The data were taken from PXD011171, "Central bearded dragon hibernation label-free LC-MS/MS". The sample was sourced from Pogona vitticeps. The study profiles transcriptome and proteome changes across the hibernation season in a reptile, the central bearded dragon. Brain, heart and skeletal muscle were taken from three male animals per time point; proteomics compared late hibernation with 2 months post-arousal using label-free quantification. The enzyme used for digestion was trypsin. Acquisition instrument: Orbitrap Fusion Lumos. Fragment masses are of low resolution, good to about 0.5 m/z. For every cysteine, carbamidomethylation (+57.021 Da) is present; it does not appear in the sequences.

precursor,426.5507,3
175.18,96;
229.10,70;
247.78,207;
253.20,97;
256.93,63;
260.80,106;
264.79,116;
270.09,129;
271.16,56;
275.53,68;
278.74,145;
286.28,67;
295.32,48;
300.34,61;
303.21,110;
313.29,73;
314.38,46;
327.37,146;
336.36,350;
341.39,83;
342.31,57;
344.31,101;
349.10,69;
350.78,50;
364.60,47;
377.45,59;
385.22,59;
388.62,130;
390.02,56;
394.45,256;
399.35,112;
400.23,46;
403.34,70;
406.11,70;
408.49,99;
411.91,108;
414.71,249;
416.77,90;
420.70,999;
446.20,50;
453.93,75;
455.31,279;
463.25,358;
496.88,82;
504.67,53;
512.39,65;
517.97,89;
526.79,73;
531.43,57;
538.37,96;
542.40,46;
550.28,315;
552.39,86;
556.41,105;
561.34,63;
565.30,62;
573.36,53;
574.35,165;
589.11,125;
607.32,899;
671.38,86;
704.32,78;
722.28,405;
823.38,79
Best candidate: IRGKTDGSCQR
Conf.: near certain
Chemical formula: C49H88N20O18S
Monoisotopic mass: 1276.6306 Da
Intensity explained: 57%
Taxon: Pogona vitticeps
Precursor neutral mass: 1276.630 Da
Order not fixed by the main ion series: I1-K4
Ion assignments:
y1 175.18
b2-NH3 253.20
b5++ 278.74
y2 303.21
b6-H2O++ or b3 327.37
b6++ 336.36
b8-H2O++ 399.35
b8++ 408.49
p-H2O+++ 420.70
y3-NH3 446.20
b4 455.31
y3 463.25
b5-H2O 538.37
y4 550.28
b10++ 552.39
b5 556.41
y5 607.32
b6 671.38
y6-H2O 704.32
y6 722.28
y7 823.38